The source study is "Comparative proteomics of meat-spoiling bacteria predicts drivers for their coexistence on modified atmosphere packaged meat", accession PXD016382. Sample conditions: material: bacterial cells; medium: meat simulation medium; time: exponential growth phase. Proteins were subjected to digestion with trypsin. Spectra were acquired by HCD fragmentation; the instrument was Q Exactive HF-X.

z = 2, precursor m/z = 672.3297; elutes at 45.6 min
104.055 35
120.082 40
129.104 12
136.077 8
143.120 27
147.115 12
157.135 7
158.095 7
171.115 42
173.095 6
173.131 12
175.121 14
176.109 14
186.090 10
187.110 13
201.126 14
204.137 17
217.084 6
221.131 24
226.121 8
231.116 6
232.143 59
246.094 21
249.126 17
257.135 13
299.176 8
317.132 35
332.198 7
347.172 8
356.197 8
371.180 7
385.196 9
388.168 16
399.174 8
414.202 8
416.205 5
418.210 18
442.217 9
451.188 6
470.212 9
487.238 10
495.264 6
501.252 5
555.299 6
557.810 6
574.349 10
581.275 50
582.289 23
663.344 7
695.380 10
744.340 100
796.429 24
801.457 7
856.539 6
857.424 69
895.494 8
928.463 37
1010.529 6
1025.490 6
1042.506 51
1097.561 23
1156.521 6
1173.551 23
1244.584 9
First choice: VAMNALYYADGR (confidence 0.90)
Mods: none
Error: +8.1 ppm
Backbone bonds with an ion: 11 of 11
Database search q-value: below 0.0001
Matched peaks: 175.12 y1; 232.14 y2; 347.17 y3; 418.21 y4; 581.28 y5; 744.34 y6; 857.42 y7; 928.46 y8; 1042.51 y9; 1173.55 y10; 1244.58 y11; 171.12 b2; 416.21 b4; 487.24 b5; 158.10 y1-NH3; 1025.49 y9-NH3; 1156.52 y10-NH3; 399.17 b4-NH3; 470.21 b5-NH3; 143.12 a2; 186.09 internal NA; 246.09 internal MN; 299.18 internal NAL; 317.13 internal AMN; 388.17 internal AMNA; 104.06 immonium M; 136.08 immonium Y